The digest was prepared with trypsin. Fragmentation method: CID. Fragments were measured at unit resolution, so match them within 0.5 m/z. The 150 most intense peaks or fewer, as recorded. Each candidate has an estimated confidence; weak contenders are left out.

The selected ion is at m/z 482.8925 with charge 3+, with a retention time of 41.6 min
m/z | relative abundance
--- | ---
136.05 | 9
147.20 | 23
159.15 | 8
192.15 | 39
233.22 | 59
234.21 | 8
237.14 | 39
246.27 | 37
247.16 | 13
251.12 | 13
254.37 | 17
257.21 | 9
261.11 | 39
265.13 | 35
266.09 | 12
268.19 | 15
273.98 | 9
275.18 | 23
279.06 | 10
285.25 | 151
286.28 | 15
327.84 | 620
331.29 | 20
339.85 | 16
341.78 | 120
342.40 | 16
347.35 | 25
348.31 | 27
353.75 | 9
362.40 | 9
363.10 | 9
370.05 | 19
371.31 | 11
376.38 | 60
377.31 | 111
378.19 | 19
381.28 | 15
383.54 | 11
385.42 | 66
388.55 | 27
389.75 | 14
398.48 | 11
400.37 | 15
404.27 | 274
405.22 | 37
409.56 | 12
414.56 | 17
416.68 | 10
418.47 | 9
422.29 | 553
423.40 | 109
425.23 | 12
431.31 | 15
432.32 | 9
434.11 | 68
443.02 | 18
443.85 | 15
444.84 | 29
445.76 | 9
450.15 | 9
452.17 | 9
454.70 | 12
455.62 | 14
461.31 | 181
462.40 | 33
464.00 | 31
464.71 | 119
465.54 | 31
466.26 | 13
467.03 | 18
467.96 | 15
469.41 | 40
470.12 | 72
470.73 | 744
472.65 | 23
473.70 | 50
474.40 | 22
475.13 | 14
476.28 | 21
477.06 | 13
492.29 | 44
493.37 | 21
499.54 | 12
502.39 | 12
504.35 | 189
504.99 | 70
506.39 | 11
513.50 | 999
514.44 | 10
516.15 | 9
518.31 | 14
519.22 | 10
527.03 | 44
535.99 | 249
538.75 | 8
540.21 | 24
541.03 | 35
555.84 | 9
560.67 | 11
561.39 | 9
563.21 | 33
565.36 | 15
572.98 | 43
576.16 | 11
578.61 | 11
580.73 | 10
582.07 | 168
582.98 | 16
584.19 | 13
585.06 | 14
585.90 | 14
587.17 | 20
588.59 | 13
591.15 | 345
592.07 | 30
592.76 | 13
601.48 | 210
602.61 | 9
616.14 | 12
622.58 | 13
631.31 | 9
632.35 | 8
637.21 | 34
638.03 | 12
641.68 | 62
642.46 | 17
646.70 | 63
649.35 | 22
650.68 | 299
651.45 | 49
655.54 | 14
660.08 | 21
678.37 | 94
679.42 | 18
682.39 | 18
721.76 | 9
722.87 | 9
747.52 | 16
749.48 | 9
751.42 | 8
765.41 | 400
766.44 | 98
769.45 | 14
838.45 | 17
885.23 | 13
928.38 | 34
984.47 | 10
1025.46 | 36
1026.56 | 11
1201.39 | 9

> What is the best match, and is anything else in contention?
  FHHPYSWDMVK (prob. 99%)

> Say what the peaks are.
147.20 y1, 246.27 y2, 285.25 b2, 341.78 b5 2+, 377.31 y3, 378.19 y3 13C, 385.42 b6 2+, 404.27 b3-H2O, 405.22 b3-H2O 13C, 422.29 b3, 423.40 b3 13C, 464.71 y7 2+, 474.40 y4-H2O, 492.29 y4, 504.35 y8-H2O 2+, 513.50 y8 2+, 535.99 b8 2+, 582.07 y9 2+, 601.48 b9 2+, 650.68 y10 2+ or b10 2+, 678.37 y5, 679.42 y5 13C, 765.41 y6, 766.44 y6 13C, 1025.46 y8, 1026.56 y8 13C

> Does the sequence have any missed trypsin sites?
None were missed.

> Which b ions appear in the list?
b2, b3, b5, b6, b8 and b9.

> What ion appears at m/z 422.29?
mz=422.29; ion=b3; description=the first 3 residues (FHH), charge 1+

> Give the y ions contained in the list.
y1, y2, y3, y4, y5, y6, y7, y8 and y9.